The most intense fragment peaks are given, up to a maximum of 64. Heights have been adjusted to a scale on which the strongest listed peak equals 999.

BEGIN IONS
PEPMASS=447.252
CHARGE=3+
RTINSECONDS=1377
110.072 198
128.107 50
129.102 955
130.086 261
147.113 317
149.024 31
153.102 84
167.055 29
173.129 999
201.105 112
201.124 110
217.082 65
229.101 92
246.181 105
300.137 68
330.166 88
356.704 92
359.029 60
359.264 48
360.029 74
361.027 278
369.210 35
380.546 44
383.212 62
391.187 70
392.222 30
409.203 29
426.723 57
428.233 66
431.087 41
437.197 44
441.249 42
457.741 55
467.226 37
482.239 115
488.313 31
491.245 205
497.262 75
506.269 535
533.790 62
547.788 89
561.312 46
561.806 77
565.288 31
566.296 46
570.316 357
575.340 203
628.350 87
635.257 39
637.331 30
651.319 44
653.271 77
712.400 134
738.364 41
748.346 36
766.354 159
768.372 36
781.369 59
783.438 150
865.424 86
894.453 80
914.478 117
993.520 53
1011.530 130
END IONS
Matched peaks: y1 at 147.11; y2 at 246.18; y3 at 359.26; y4 at 488.31; y5 at 575.34; y6 at 712.40; y6²⁺ at 356.70; y7 at 783.44; y7²⁺ at 392.22; y8 at 914.48; y8²⁺ at 457.74; y9 at 1011.53; y9²⁺ at 506.27; y10²⁺ at 570.32; y10³⁺ at 380.55; b2 at 201.12; b6 at 628.35; b7²⁺ at 383.21; b8²⁺ at 426.72; b9²⁺ at 491.25; b10²⁺ at 547.79; y1-H2O at 129.10; y1-NH3 at 130.09; y9-H2O at 993.52; y9-H2O²⁺ at 497.26; y10-H2O²⁺ at 561.31; y10-NH3²⁺ at 561.81; b9-H2O²⁺ at 482.24; a2 at 173.13; parent-H2O³⁺ at 441.25; internal-PM-CO at 201.11; internal-SE at 217.08; internal-PM at 229.10; internal-PMA at 300.14; internal-SEL at 330.17; internal-KPMA at 428.23; internal-PMAH at 437.20; internal-HSEL at 467.23; internal-PMAHSE at 653.27; imm(H) at 110.07
Hits:
1. SIKPMAHSELVK (confident)
Mods: none; Chemical formula: C59H102N16O17S; Monoisotopic mass: 1338.7330 Da; Bond coverage: 10 of 11; Neutral mass: 1338.734 Da

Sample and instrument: Species of origin: Homo sapiens. MS2 fragmentation method: HCD.